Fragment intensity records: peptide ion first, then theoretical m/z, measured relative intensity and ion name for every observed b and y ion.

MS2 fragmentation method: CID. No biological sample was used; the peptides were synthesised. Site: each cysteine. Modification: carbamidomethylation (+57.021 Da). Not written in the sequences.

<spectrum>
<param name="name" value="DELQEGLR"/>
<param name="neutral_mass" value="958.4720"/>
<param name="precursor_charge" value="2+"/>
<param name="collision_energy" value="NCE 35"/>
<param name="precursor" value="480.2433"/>
<mz>175.119 245.077 288.203 301.666 345.224 358.161 358.208 422.730 474.267 486.219 602.326 615.262 672.284 715.410 785.368 844.452</mz>
<intensity>13 75 7 1 39 73 73 4 58 3 85 20 4 100 15 1</intensity>
<ion>"y1" "b2" "y2" "y5(2+)" "y3" "b3" "y6(2+)" "y7(2+)" "y4" "b4" "y5" "b5" "b6" "y6" "b7" "y7"</ion>
</spectrum>

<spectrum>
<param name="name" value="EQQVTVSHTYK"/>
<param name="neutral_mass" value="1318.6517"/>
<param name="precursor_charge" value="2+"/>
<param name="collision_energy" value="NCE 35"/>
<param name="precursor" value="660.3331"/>
<mz>258.108 310.176 318.161 386.167 411.224 418.219 485.235 505.749 531.783 548.283 586.283 587.280 595.812 635.315 685.352 734.383 772.384 835.431 909.442 934.499 1010.490 1062.558 1173.553 1190.616</mz>
<intensity>6 5 1 8 11 3 6 1 14 14 4 10 7 62 4 28 2 100 3 40 4 32 8 1</intensity>
<ion>"b2" "y2" "y5(2+)" "b3" "y3" "y7(2+)" "b4" "b9(2+)" "y9(2+)" "y4" "b5" "b10(2+)" "y10(2+)" "y5" "b6" "y6" "b7" "y7" "b8" "y8" "b9" "y9" "b10" "y10"</ion>
</spectrum>

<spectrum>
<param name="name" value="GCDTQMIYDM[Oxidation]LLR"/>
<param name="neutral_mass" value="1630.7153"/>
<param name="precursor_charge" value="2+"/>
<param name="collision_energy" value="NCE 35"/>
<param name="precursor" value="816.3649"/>
<mz>288.203 333.086 401.287 434.134 470.252 535.772 548.323 562.193 650.325 663.349 693.233 707.839 787.854 826.413 939.497 969.380 1070.537 1084.407 1198.596 1231.443 1299.644 1344.527 1414.671 1457.611</mz>
<intensity>2 1 2 3 1 1 4 3 2 9 7 3 100 17 11 3 11 2 3 1 1 2 1 6</intensity>
<ion>"y2" "b3" "y3" "b4" "y7(2+)" "y8(2+)" "y4" "b5" "y10(2+)" "y5" "b6" "y11(2+)" "y12(2+)" "y6" "y7" "b8" "y8" "b9" "y9" "b10" "y10" "b11" "y11" "b12"</ion>
</spectrum>

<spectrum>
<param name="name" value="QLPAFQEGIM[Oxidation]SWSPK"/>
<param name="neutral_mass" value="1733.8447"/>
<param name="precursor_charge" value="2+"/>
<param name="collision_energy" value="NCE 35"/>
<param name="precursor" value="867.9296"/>
<mz>244.166 331.198 339.203 410.240 517.277 557.308 604.309 663.313 685.367 747.358 751.344 803.900 814.409 921.450 984.515 1050.492 1131.550 1178.551 1218.582 1325.620 1396.657 1404.662 1491.694 1493.709 1588.746 1606.793</mz>
<intensity>1 6 1 1 1 1 6 3 1 100 5 4 3 9 1 8 2 9 1 3 1 4 2 11 1 1</intensity>
<ion>"y2" "y3" "b3" "b4" "y4" "b5" "y5" "y11(2+)" "b6" "y13(2+)" "y6" "y14(2+)" "b7" "y8" "b9" "y9" "b10" "y10" "b11" "y11" "y12" "b12" "b13" "y13" "b14" "y14"</ion>
</spectrum>

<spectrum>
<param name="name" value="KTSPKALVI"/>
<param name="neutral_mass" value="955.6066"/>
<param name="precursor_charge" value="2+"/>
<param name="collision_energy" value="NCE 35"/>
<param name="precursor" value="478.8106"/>
<mz>230.150 231.170 271.668 272.197 307.187 317.182 344.254 363.729 364.239 413.263 414.235 414.763 415.292 542.330 543.386 613.367 640.439 726.451 727.471 825.519 828.519</mz>
<intensity>13 25 1 1 1 14 2 5 4 78 6 6 5 13 8 9 34 42 65 18 100</intensity>
<ion>"b2" "y2" "b5(2+)" "y5(2+)" "b6(2+)" "b3" "y3" "b7(2+)" "y7(2+)" "b8(2+)" "b4" "y8(2+)" "y4" "b5" "y5" "b6" "y6" "b7" "y7" "b8" "y8"</ion>
</spectrum>

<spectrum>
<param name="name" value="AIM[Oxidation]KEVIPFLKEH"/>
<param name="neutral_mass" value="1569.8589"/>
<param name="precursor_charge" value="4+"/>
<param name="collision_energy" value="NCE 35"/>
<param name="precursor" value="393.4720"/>
<mz>138.410 143.063 156.077 176.104 185.128 207.111 225.127 230.633 263.653 285.119 295.154 295.173 328.196 332.164 337.187 344.689 371.210 385.713 401.231 413.214 413.908 429.590 442.255 449.757 460.259 462.920 491.790 500.615 523.291 526.298 556.311 579.833 589.301 620.358 673.367 688.370 693.876 708.402 750.418 770.420 801.454 883.504</mz>
<intensity>1 1 1 1 4 1 1 1 1 1 4 4 1 1 1 2 1 23 1 1 2 1 8 1 1 100 4 13 1 2 2 1 1 1 1 2 1 1 1 4 1 1</intensity>
<ion>"y3(3+)" "y2(2+)" "y1" "y4(3+)" "b2" "y3(2+)" "y5(3+)" "b4(2+)" "y4(2+)" "y2" "b5(2+)" "y7(3+)" "y8(3+)" "b3" "y5(2+)" "b6(2+)" "y9(3+)" "y6(2+)" "b7(2+)" "y3" "y10(3+)" "b11(3+)" "y7(2+)" "b8(2+)" "b4" "y11(3+)" "y8(2+)" "y12(3+)" "b9(2+)" "y4" "y9(2+)" "b10(2+)" "b5" "y10(2+)" "y5" "b6" "y11(2+)" "b12(2+)" "y12(2+)" "y6" "b7" "y7"</ion>
</spectrum>

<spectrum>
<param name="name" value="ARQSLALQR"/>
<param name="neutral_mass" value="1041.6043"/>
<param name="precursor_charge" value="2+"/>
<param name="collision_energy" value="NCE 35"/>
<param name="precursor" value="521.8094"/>
<mz>175.119 222.122 228.146 244.153 303.178 314.182 344.211 356.204 370.724 408.240 416.262 443.236 486.291 487.299 556.320 600.383 627.357 687.415 740.441 815.473 868.500</mz>
<intensity>63 1 30 4 26 5 2 17 9 100 51 38 17 60 25 50 62 60 65 100 78</intensity>
<ion>"y1" "b4(2+)" "b2" "y4(2+)" "y2" "b6(2+)" "y6(2+)" "b3" "b7(2+)" "y7(2+)" "y3" "b4" "y8(2+)" "y4" "b5" "y5" "b6" "y6" "b7" "y7" "b8"</ion>
</spectrum>

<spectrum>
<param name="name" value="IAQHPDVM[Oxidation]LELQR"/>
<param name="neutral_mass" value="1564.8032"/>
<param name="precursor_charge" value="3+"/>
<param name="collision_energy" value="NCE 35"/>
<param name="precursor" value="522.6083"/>
<mz>175.119 185.128 208.634 273.156 274.153 303.178 313.187 329.698 331.666 381.201 403.215 416.262 450.246 452.750 454.718 511.260 545.304 547.299 558.790 575.782 627.319 632.324 658.388 662.326 691.348 696.353 726.867 761.394 805.424 904.492 908.429 1021.514 1116.572 1150.556 1253.631</mz>
<intensity>4 17 1 2 2 13 4 4 1 5 18 39 12 21 71 19 34 1 24 43 9 12 60 15 100 6 38 15 4 1 11 1 2 2 1</intensity>
<ion>"y1" "b2" "y3(2+)" "y4(2+)" "b5(2+)" "y2" "b3" "y5(2+)" "b6(2+)" "b7(2+)" "y6(2+)" "y3" "b4" "y7(2+)" "b8(2+)" "b9(2+)" "y4" "b5" "y9(2+)" "b10(2+)" "y10(2+)" "b11(2+)" "y5" "b6" "y11(2+)" "b12(2+)" "y12(2+)" "b7" "y6" "y7" "b8" "b9" "y9" "b10" "y10"</ion>
</spectrum>

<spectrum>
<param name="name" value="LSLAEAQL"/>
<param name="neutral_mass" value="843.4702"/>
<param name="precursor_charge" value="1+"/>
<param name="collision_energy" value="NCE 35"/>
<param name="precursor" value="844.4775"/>
<mz>260.160 314.207 331.198 385.245 460.240 514.287 531.277 585.324 644.361 713.383 731.393</mz>
<intensity>1 6 3 9 7 23 9 45 14 100 4</intensity>
<ion>"y2" "b3" "y3" "b4" "y4" "b5" "y5" "b6" "y6" "b7" "y7"</ion>
</spectrum>

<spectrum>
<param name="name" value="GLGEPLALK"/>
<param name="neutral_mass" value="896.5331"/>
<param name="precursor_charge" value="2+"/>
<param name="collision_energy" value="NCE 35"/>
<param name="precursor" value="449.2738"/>
<mz>147.113 171.113 228.134 260.197 271.189 331.234 335.710 357.177 364.221 420.763 454.230 541.371 567.314 638.351 670.413 727.435 751.435</mz>
<intensity>48 15 3 100 1 1 4 23 2 13 2 39 2 5 4 66 7</intensity>
<ion>"y1" "b2" "b3" "y2" "y5(2+)" "y3" "y6(2+)" "b4" "y7(2+)" "y8(2+)" "b5" "y5" "b6" "b7" "y6" "y7" "b8"</ion>
</spectrum>

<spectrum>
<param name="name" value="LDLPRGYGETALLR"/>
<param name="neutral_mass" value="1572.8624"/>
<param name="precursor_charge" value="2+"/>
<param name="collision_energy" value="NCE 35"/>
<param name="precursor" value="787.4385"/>
<mz>229.118 288.203 342.202 401.287 408.224 439.255 472.324 490.264 501.256 551.780 568.315 573.372 587.299 595.356 616.841 643.841 652.378 673.383 700.383 702.414 730.896 759.436 815.441 872.462 922.499 979.521 1001.505 1102.553 1135.622 1173.590 1232.675 1286.674 1345.759 1399.758 1460.786</mz>
<intensity>1 1 1 1 1 1 1 1 1 1 3 10 1 2 5 1 2 100 1 2 1 4 1 1 2 10 5 1 1 3 1 3 1 4 1</intensity>
<ion>"b2" "y2" "b3" "y3" "b7(2+)" "b4" "y4" "y9(2+)" "b9(2+)" "b10(2+)" "y10(2+)" "y5" "b11(2+)" "b5" "y11(2+)" "b12(2+)" "b6" "y12(2+)" "b13(2+)" "y6" "y13(2+)" "y7" "b7" "b8" "y8" "y9" "b9" "b10" "y10" "b11" "y11" "b12" "y12" "b13" "y13"</ion>
</spectrum>